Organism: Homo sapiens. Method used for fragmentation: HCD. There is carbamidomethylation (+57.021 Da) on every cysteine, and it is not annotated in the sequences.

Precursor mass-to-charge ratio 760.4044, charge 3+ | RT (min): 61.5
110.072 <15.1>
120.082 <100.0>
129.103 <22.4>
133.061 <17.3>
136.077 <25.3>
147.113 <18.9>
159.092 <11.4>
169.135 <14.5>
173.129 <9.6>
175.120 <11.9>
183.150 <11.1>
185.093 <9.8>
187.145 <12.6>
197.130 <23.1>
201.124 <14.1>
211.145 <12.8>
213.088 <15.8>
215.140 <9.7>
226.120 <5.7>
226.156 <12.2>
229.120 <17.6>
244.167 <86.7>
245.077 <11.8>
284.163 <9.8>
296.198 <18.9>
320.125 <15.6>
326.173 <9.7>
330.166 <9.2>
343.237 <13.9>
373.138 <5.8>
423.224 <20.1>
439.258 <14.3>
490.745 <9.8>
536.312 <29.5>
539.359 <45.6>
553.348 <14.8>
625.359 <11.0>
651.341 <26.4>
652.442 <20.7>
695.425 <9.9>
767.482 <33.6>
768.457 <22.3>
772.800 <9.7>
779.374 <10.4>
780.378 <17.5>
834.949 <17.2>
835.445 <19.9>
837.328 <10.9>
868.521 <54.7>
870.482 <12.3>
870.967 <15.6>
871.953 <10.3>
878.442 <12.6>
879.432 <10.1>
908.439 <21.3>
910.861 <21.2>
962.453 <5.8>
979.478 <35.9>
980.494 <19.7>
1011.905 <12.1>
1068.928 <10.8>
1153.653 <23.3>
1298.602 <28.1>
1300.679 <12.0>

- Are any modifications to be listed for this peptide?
  No modification to report.

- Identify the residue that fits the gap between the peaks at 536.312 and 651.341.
  It works out to 115.029, which fits aspartate (D) (residue mass 115.027).

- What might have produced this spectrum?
  PDPLLDEQAFGDLTDLPVVPK
Estimated probability: 0.99
Alternatives: nothing close

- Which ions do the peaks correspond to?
  120.082 -> imm. F; 129.103 -> y1-H2O; 147.113 -> y1; 169.135 -> int. PV-CO; 183.150 -> int. PL-CO; 185.093 -> a2; 187.145 -> int. LT-CO; 197.130 -> int. PV; 201.124 -> int. LD-CO; 211.145 -> int. PL; 213.088 -> b2; 215.140 -> int. LT; 226.156 -> y2-H2O; 229.120 -> int. LD; 244.167 -> y2; 245.077 -> int. DE; 296.198 -> int. PVV; 320.125 -> int. FGD; 326.173 -> int. DPL; 330.166 -> int. DLT; 343.237 -> y3; 373.138 -> int. DEQ; 423.224 -> b4; 439.258 -> int. DPLL; 536.312 -> b5; 539.359 -> y5; 651.341 -> b6; 652.442 -> y6; 780.378 -> b7; 868.521 -> y8; 908.439 -> b8; 962.453 -> b9-NH3; 979.478 -> b9; 1153.653 -> y11; 1298.602 -> b12

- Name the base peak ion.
  For m/z 120.082, the assignment is imm. F: the immonium ion of phenylalanine.

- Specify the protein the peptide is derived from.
  Cdc42 effector protein 4 (CDC42EP4, Q9H3Q1), residues 175 to 195.

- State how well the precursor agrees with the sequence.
  Expected m/z 760.3984; deviation +7.9 ppm.